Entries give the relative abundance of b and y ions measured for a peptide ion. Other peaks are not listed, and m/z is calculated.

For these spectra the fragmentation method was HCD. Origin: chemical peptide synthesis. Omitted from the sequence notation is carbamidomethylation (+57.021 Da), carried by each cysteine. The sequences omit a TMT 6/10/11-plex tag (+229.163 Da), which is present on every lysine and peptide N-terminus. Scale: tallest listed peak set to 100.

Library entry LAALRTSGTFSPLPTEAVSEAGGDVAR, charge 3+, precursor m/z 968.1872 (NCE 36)
175.119 21 y1
246.156 4 y2
343.254 12 b1
345.224 44 y3
377.760 3 b5++
414.291 7 b2
460.251 2 y4
471.800 1 b7++
485.328 5 b3
500.311 1 b8++
517.273 2 y5
550.835 7 b9++
574.294 13 y6
598.413 4 b4
624.369 17 b10++
645.331 30 y7
667.885 64 b11++
679.831 12 y14++
716.411 30 b12++
736.373 2 y15++
754.514 2 b5
772.954 82 b13++
774.374 13 y8
784.899 1 y16++
821.480 4 b14++
861.406 62 y9
872.004 12 b15++
936.525 32 b16++
960.474 31 y10
972.044 24 b17++
999.615 2 b8
1021.578 10 b18++
1031.512 38 y11
1065.094 4 b19++
1100.662 4 b9
1129.615 4 b20++
1160.554 21 y12
1165.134 2 b21++
1193.644 1 b22++
1209.617 2 y24++
1245.135 4 y25++
1247.731 7 b10
1261.602 23 y13
1279.669 5 b24++
1280.654 14 y26++
1334.763 24 b11
1358.655 100 y14
1364.721 5 b26++
1431.816 2 b12
1471.739 7 y15
1544.900 24 b13
1568.792 13 y16
1655.823 3 y17

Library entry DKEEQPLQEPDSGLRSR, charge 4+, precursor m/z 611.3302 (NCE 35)
175.119 3 y1
262.151 2 y2
294.682 2 y5++
338.198 100 y6++
345.197 4 b1
351.731 2 b2++
416.252 6 b3++
444.238 29 y8++
480.774 15 b4++
508.760 2 y9++
544.803 35 b5++
572.789 2 y10++
593.329 5 b6++
629.331 1 y11++
649.871 9 b7++
675.390 2 y6
677.857 4 y12++
700.041 1 y16+++
713.901 6 b8++
756.734 2 b16+++
778.422 6 b9++
884.462 4 b11++
887.469 2 y8
1088.599 2 b5

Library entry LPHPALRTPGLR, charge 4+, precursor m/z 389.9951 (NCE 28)
175.119 5 y1
221.642 2 y4++
289.187 13 b3++
327.538 70 y9+++
343.254 45 b1
345.224 2 y3
373.232 2 b5++
405.575 1 y11+++
406.759 13 y7++
440.307 21 b2
442.277 39 y4
490.804 100 y9++
543.325 1 y5
559.333 1 y10++
577.366 13 b3

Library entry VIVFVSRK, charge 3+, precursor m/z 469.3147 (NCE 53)
329.239 100 b1
376.276 29 y1
442.323 92 b2
482.811 1 y6++
541.391 40 b3
619.409 2 y3
688.460 8 b4
718.477 1 y4
865.546 2 y5

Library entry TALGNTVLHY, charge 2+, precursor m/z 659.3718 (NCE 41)
319.140 50 y2
331.218 14 b1
402.255 32 b2
432.224 4 y3
515.339 40 b3
572.361 35 b4
686.403 80 b5
787.451 100 b6
886.520 39 b7
999.604 10 b8

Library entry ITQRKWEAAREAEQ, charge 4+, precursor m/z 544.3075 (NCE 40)
147.076 100 y1
276.119 3 y2
343.254 50 b1
362.578 10 b5+++
364.734 30 b4++
424.604 6 b6+++
444.302 30 b2
467.619 43 b7+++
491.298 17 b8+++
514.977 30 b9+++
534.956 6 y11+++
567.010 9 b10+++
572.361 14 b3
577.643 3 y12+++
610.025 6 b11+++
611.325 11 y13+++
676.718 11 b13+++
700.924 4 b7++
703.337 10 y6
723.881 13 y10++
771.961 6 b9++
774.374 33 y7
903.417 13 y8
1089.496 16 y9

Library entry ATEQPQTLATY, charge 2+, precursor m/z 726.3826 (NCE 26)
182.081 9 y1
283.129 23 y2
354.166 8 y3
402.255 3 b2
531.298 6 b3
659.356 100 b4
793.409 5 y7
884.468 29 b6
985.515 38 b7
1098.599 39 b8
1169.636 36 b9